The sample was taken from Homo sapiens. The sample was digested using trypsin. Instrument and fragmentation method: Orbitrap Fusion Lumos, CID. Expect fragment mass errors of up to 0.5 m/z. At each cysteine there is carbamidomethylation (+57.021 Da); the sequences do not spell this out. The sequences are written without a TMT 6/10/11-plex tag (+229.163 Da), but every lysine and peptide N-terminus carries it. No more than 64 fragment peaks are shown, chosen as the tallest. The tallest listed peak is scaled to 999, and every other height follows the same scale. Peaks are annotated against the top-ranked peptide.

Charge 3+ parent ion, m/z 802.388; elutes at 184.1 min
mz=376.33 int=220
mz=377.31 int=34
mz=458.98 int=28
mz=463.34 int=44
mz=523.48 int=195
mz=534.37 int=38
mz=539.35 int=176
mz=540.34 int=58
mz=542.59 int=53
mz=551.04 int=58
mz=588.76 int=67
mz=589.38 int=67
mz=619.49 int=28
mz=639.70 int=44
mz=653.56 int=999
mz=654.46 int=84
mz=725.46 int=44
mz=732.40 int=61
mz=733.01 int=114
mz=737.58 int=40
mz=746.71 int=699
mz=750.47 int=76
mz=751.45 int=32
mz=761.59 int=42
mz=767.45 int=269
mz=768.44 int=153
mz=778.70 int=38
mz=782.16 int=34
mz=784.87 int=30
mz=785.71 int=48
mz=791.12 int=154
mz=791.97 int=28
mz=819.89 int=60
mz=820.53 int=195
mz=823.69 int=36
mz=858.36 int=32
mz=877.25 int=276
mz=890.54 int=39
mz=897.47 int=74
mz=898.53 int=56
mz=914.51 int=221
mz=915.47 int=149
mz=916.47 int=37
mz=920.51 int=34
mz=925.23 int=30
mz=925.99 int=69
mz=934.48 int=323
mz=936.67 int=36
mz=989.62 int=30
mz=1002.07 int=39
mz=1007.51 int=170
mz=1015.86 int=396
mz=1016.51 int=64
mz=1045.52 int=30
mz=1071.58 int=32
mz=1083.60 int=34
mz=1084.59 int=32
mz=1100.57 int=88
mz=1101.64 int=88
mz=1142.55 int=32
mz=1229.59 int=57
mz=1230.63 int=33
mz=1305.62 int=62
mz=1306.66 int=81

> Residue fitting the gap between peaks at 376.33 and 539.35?
The separation is 163.02, consistent with tyrosine (Y) at residue mass 163.06.

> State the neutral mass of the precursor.
By the relation M = (m/z − 1.00728) × 3, M is 2404.142 Da.

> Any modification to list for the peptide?
Modifications to report: none.

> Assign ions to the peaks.
m/z 376.33: y1 +K
m/z 539.35: y2 +Y
m/z 767.45: y4 +NN
m/z 914.51: y5 +F
m/z 1100.57: y6 +W
m/z 1229.59: y7 +E
m/z 1045.52: b7
m/z 523.48: b7++
m/z 588.76: b8++ +M
m/z 1305.62: b9 +E
m/z 653.56: b9++
m/z 746.71: b10++ +W
m/z 819.89: b11++ +F
m/z 877.25: b12++ +N
m/z 1015.86: b14++ +NY
m/z 897.47: y5-NH3
m/z 1083.60: y6-NH3
m/z 540.34: y2 iso1
m/z 768.44: y4 iso1
m/z 915.47: y5 iso1
m/z 1230.63: y7 iso1

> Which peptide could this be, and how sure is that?
FHMAAEEMEWFNNYK (very high)

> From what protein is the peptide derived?
DNA replication complex GINS protein PSF1 (GINS1, Q14691), residues 104 to 118.

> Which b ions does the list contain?
b7, b8, b9, b10, b11, b12 and b14.

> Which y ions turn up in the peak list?
y1, y2, y4, y5, y6 and y7.

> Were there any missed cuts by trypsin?
No missed sites.